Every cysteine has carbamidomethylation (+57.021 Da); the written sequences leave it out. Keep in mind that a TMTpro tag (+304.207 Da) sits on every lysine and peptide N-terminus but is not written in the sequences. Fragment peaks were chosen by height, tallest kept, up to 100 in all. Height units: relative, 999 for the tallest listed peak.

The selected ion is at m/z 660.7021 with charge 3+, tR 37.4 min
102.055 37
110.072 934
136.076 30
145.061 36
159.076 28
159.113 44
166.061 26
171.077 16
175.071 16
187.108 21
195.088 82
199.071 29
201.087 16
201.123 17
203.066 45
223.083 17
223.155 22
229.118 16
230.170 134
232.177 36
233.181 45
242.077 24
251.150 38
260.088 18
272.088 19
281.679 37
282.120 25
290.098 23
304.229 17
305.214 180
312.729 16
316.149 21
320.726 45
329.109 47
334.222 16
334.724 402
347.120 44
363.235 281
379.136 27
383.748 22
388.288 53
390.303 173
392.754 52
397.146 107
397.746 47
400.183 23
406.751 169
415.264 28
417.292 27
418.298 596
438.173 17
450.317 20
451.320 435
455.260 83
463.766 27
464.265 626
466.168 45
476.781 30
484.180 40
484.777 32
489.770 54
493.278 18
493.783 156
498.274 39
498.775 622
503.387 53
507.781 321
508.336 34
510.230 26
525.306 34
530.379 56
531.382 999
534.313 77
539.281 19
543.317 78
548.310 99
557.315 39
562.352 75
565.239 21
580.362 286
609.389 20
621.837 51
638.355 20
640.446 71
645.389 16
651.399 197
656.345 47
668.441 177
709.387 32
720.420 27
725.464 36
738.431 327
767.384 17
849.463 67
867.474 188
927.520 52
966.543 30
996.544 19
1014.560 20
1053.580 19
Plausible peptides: {"IIHGSDSVESAEK": 0.99}
Chemical formula: C73[13C]14H144N18[15N]4O29 | Mass error: +1.2 ppm | Matched intensity: 84% | Backbone bonds with an ion: 12 of 12 | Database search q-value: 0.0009 | Order taken from the database: none
Ions assigned:
immonium E	102.055
immonium H	110.072
internal GS	145.061
internal SA	159.076
internal SV-CO	159.113
internal SD-CO	175.071
internal SV	187.108
internal HG	195.088
internal AE	201.087
internal VE-CO	201.123
internal SD	203.066
internal IH-CO	223.155
internal VE	229.118
internal GSD-H2O	242.077
internal IH	251.150
internal GSD	260.088
internal SDS-H2O	272.088
y2-H2O++	281.679
internal HGS	282.120
internal SDS	290.098
intact tag	305.214
internal SVE	316.149
b3++	334.724
internal GSDS	347.120
b4++	363.235
a1	390.303
internal HGSD	397.146
b5-H2O++	397.746
b5++	406.751
b1	418.298
y1	451.320
b6-H2O++	455.260
b6++	464.265
b7-H2O++	498.775
a2	503.387
b7++	507.781
b2	531.382
b8-H2O++	548.310
b8++	557.315
y2-H2O	562.352
y2	580.362
b9++	621.837
a3	640.446
y3	651.399
b10-H2O++	656.345
b3	668.441
y4-H2O	720.420
b4	725.464
y4	738.431
y5-H2O	849.463
y5	867.474
b6	927.520
y6	966.543
b7-H2O	996.544
b7	1014.560
y7	1053.580

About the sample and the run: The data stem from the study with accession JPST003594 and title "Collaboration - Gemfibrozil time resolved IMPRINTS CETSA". The biological material was derived from Homo sapiens. Sample details: strain: PC3; fraction: 8. The digesting enzyme was trypsin. Which instrument and fragmentation? Q Exactive and HCD.